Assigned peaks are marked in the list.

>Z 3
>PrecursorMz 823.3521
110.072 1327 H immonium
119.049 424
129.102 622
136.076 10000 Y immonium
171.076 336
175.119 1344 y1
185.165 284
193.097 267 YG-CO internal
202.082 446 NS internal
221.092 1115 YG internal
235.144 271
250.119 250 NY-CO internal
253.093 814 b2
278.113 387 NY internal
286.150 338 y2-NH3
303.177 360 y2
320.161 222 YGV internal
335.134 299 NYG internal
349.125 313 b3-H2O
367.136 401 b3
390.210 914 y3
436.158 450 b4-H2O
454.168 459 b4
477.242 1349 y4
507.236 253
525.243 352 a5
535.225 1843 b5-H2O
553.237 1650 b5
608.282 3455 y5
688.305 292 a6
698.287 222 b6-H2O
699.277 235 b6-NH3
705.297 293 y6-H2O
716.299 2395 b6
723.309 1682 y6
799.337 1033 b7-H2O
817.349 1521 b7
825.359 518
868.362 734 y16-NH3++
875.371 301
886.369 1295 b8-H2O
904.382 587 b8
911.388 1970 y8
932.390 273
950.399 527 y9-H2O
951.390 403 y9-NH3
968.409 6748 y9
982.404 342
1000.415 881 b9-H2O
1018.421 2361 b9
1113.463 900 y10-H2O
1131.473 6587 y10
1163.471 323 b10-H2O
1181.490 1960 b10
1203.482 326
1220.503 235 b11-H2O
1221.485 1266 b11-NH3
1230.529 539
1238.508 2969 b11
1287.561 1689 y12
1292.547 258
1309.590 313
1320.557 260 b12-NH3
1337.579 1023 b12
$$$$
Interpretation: HDNSVYTSNYGVYGSTDMSSQR
Probability correct: 99%
PTMs: none; Molecular formula: C102H150N30O40S; Calculated mass: 2467.0346 Da; Error: -0.1 ppm; Explained intensity: 93%; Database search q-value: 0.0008; Observed mass: 2467.034 Da

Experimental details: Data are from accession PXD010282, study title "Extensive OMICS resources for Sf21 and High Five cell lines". Species in the dataset: Spodoptera frugiperda and Trichoplusia ni. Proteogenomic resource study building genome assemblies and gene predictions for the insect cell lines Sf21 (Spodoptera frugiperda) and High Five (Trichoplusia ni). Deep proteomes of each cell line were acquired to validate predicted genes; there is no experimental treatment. For digestion, trypsin was used. Fragment m/z values are singly charged equivalents where a charge could be assigned, and as recorded otherwise.